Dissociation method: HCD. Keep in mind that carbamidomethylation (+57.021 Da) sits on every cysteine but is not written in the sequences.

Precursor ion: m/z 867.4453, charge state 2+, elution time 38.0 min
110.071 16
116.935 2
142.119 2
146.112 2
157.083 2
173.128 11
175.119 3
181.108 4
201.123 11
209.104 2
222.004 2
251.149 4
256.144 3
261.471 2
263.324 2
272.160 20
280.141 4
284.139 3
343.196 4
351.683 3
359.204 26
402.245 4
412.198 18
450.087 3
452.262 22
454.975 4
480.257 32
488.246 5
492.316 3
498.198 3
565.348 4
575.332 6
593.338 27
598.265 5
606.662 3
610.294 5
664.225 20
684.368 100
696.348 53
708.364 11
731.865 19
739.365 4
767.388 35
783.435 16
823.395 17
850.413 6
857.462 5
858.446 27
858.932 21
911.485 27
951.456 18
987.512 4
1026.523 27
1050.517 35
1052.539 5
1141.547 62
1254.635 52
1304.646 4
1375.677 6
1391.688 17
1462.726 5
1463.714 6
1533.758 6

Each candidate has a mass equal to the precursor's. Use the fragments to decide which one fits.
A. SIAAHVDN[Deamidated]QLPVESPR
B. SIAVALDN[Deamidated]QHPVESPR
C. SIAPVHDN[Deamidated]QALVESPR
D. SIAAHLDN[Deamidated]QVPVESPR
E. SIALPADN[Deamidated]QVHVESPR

Best fit: D
Matching b and y ions: 17 for A, 12 for B, 10 for C, 26 for D and 10 for E.

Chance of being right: 0.99
Fragment annotation: 175.12 is y1 | 359.20 is y3 | 488.25 is y4 | 684.37 is y6 | 783.44 is y7 | 911.49 is y8 | 1026.52 is y9 | 1141.55 is y10 | 1254.64 is y11 | 1391.69 is y12 | 696.35 is y12++ | 1533.76 is y14 | 767.39 is y14++ | 201.12 is b2 | 272.16 is b3 | 343.20 is b4 | 480.26 is b5 | 593.34 is b6 | 708.36 is b7 | 823.40 is b8 | 412.20 is b8++ | 951.46 is b9 | 1050.52 is b10 | 1375.68 is b13 | 1462.73 is b14 | 731.87 is b14++ | 575.33 is b6-H2O | 173.13 is a2 | 452.26 is a5 | 565.35 is a6 | 858.45 is parent-H2O++ | 858.93 is parent-NH3++ | 181.11 is int(AH-CO) | 209.10 is int(AH) | 251.15 is int(HL) | 280.14 is int(AAH) | 110.07 is immonium H